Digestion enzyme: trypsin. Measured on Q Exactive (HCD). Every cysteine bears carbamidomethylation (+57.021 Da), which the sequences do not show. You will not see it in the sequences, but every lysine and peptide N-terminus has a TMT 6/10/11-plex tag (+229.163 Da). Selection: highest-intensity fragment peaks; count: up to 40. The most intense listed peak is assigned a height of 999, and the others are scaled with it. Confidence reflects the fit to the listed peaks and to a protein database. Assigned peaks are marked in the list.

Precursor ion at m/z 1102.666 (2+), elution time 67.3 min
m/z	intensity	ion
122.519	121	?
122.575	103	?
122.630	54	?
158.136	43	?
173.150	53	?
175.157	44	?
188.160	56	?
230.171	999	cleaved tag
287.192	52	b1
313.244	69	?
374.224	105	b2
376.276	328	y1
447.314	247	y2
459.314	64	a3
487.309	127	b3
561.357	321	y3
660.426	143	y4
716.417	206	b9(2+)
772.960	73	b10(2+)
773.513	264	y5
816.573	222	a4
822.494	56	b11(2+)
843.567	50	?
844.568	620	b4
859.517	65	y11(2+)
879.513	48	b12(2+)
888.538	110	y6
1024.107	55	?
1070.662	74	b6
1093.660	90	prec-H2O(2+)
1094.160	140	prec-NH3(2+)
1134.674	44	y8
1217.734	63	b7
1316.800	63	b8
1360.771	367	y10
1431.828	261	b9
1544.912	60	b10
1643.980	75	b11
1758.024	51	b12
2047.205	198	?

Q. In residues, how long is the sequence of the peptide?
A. 14 residues in total.

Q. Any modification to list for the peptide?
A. Negative.

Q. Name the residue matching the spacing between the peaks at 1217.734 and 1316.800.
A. Spacing 99.066 -> valine (V), residue mass 99.068.

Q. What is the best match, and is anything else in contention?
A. GSLKPEFVDIVNAK (0.99)

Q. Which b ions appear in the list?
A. b1, b2, b3, b4, b6, b7, b8, b9, b10, b11 and b12.